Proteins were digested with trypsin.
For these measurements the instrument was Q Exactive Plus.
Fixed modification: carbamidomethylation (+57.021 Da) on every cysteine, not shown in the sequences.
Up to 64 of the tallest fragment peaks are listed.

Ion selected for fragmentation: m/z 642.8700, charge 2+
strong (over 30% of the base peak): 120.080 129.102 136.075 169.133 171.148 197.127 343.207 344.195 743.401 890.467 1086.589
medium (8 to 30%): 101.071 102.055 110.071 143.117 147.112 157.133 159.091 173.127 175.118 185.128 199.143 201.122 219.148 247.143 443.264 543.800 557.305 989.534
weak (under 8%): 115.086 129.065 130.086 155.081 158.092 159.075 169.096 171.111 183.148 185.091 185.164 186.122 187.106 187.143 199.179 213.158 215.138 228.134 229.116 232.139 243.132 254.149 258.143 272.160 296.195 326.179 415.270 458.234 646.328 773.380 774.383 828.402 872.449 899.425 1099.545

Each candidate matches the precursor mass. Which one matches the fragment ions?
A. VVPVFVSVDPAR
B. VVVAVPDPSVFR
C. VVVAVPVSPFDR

Answer: A
Matches (b and y ions) = 11 for A, 4 for B and 4 for C.

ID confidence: confident
Fragment matches:
343.207  y3
169.133  internal VP-28
890.467  y8
197.127  internal VP
120.080  imm F
344.195  internal PVF
171.148  a2
1086.589  y10
743.401  y7
175.118  y1
989.534  y9
199.143  b2
443.264  internal VPVF
219.148  internal VF-28
247.143  internal VF
543.800  y10^2
557.305  y5
326.179  y3-17
187.106  internal VS
458.234  y4
169.096  internal PA
296.195  b3
158.092  y1-17